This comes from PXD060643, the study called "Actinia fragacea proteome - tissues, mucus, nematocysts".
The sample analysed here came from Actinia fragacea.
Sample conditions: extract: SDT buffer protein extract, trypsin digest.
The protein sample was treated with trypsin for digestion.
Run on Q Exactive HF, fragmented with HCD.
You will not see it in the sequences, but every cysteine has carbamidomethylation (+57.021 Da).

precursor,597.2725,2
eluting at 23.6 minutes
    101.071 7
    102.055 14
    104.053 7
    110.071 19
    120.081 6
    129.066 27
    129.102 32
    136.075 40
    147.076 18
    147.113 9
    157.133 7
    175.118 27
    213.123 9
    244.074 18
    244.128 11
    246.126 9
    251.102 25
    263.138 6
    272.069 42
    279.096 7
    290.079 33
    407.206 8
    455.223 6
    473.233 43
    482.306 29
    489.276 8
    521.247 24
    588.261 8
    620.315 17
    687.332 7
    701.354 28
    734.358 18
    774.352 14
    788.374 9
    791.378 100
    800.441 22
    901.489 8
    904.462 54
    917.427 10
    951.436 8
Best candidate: ECIGNVNTMR
Reliability: secure
PTMs: only the fixed ones
Error: -2.0 ppm
Share of listed intensity explained: 46%
Cleavages seen: 7 of 9
From protein: S-(hydroxymethyl)glutathione dehydrogenase (LOC116288230, A0A6P8HDZ0)
Residues: 270-279
Order not fixed by the main ion series: E1-C2, T8-M9
Annotated peaks:
175.12 y1
407.21 y3
521.25 y4
620.32 y5
734.36 y6
791.38 y7
904.46 y8
290.08 b2
774.35 y7-NH3
272.07 b2-H2O
102.06 a1
588.26 precursor-H2O 2+
104.05 immonium M